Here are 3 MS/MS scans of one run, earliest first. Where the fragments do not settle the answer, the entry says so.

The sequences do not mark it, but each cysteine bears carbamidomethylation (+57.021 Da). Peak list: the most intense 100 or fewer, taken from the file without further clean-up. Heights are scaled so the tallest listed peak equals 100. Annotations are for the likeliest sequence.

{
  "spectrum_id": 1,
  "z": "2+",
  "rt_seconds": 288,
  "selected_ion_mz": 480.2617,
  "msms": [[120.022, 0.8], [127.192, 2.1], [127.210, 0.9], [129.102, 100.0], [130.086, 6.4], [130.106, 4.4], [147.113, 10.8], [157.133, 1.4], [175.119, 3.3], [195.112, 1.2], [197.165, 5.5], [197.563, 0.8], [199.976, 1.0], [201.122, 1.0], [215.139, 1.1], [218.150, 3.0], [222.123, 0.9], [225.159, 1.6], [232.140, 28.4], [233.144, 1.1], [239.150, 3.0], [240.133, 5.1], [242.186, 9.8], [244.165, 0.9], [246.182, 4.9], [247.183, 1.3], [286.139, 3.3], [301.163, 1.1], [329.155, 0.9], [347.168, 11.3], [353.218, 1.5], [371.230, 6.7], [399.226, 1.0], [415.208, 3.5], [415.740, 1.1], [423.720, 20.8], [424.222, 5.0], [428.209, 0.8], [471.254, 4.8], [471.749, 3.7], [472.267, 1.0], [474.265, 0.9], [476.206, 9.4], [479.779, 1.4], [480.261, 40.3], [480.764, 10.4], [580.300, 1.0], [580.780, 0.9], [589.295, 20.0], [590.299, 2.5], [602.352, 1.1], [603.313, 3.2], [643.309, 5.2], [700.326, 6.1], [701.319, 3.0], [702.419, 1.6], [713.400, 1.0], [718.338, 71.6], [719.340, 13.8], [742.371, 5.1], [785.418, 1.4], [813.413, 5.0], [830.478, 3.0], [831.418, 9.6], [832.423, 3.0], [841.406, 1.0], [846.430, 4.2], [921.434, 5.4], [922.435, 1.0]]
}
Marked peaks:
147.113,y1 +K
218.150,y2 +A
718.338,y7
846.430,y8 +K
423.720,y8 2+
242.186,b2 +IK
643.309,b6
742.371,b7 +V
813.413,b8 +A
129.102,y1-H2O
130.086,y1-NH3
201.122,y2-NH3
700.326,y7-H2O
415.208,y8-NH3 2+
225.159,b2-NH3
785.418,a8
471.254,prec-H2O 2+
471.749,prec-NH3 2+
480.261,prec 2+
286.139,int(DVA)
130.106,y1-H2O M+1
424.222,y8 2+ M+1
480.764,prec 2+ M+1
719.340,y7 M+1
Rank 1: IKNGDDVAK (confidence 0.75)

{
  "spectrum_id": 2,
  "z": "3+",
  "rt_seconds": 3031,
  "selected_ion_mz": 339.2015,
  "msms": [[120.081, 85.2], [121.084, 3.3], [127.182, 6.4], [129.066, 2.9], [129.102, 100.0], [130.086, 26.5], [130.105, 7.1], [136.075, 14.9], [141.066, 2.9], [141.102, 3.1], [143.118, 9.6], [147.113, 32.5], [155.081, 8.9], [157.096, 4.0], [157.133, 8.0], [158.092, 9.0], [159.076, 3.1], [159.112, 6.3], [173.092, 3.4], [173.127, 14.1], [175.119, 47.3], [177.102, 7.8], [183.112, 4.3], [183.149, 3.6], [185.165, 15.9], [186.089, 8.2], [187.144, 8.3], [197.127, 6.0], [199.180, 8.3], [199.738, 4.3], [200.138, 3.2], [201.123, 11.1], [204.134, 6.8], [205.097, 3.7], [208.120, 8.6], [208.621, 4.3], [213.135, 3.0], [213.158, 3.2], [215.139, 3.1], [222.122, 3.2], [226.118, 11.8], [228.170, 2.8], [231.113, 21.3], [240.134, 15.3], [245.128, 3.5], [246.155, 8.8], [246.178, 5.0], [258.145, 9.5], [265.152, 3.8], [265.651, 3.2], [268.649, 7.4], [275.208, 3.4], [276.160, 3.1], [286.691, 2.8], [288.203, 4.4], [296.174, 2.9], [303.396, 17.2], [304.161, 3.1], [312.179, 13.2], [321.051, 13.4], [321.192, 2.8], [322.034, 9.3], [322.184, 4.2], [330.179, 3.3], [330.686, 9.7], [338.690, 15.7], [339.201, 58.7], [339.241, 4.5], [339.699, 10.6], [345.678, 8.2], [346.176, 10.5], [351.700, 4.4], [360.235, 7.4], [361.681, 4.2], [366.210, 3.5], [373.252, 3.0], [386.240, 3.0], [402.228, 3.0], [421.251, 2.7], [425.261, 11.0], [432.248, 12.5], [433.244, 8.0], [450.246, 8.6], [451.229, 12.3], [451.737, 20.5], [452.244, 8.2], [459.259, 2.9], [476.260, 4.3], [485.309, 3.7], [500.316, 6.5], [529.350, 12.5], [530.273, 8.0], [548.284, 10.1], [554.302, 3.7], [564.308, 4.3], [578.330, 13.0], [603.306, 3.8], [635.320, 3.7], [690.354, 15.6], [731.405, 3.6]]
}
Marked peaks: -
Rank 1: no reliable match

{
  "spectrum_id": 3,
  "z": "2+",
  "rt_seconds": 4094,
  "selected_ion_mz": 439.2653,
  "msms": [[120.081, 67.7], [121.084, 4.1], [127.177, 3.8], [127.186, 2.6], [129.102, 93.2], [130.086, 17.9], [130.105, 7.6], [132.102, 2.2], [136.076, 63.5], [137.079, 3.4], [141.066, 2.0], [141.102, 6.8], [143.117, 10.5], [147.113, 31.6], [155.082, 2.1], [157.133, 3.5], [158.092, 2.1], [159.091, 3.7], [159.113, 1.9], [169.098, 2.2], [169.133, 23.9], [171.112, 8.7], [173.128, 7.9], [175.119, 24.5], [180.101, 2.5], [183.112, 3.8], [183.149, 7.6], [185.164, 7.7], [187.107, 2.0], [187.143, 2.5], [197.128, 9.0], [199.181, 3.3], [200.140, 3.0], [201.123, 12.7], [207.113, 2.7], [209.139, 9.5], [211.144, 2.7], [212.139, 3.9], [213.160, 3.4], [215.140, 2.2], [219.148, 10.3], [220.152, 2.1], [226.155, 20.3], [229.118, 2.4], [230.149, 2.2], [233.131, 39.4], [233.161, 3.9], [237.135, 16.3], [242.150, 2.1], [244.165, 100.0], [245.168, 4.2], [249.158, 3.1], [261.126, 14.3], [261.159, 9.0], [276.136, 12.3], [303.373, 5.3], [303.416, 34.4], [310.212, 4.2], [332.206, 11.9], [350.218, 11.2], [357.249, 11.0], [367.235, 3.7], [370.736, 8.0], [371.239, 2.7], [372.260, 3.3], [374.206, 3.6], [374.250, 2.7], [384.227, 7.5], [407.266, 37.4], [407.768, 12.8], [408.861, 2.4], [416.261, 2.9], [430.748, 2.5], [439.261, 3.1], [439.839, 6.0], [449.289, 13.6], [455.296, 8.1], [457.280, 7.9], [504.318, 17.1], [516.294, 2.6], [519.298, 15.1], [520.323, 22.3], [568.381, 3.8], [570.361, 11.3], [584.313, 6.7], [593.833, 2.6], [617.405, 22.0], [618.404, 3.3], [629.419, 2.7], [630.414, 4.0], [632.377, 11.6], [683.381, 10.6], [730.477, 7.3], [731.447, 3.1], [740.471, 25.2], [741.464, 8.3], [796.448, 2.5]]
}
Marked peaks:
147.113,y1 +K
244.165,y2 +P
357.249,y3 +L
504.318,y4 +F
617.405,y5 +L
730.477,y6 +L
261.126,b2 +M[Oxidation]L
374.206,b3 +L
129.102,y1-H2O
130.086,y1-NH3
226.155,y2-H2O
197.128,b2-CH4SO
310.212,b3-CH4SO
457.280,b4-CH4SO
570.361,b5-CH4SO
233.131,a2
407.266,prec-CH4SO 2+
430.748,prec-NH3 2+
439.261,prec 2+
120.081,imm. F
121.084,imm. F M+1
130.105,y1-H2O M+1
245.168,y2 M+1
407.768,prec-CH4SO 2+ M+1
618.404,y5 M+1
Rank 1: M[Oxidation]LLFLPK (confidence 0.90)
Explained intensity: 50%
Bond coverage: 6 of 6

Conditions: The enzyme used for digestion was trypsin. The fragments were produced by HCD.